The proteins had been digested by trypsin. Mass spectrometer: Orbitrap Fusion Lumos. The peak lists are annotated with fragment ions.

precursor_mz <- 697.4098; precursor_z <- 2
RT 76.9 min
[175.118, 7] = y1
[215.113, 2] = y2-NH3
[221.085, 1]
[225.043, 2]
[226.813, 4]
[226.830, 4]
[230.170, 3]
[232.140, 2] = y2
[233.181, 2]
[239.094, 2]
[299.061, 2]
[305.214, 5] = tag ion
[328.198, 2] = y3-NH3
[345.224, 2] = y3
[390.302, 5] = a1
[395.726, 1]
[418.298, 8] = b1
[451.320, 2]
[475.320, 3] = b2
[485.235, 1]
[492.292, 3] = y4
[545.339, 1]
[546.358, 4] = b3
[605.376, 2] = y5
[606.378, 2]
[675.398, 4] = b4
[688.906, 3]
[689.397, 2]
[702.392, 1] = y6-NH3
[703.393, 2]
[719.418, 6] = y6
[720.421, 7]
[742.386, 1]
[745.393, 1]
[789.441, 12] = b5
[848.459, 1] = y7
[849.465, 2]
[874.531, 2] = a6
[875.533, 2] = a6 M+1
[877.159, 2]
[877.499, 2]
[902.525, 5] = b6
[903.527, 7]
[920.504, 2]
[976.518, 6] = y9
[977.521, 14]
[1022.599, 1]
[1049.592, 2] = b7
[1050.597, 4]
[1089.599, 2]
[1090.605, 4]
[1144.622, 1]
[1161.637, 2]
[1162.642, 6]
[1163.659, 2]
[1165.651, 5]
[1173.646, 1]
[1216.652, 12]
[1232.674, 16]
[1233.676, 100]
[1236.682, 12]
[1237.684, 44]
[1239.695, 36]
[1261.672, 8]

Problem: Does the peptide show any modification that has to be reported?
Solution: Yes. On the peptide: a TMTpro tag on the N-terminus.

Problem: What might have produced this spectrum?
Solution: (+304.21)-LGAENIFLGR
Assignment confidence: confident, 99%
Also possible: n/a

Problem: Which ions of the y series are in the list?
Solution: y1, y2, y3, y4, y5, y6, y7 and y9.

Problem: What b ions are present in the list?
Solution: b1, b2, b3, b4, b5, b6 and b7.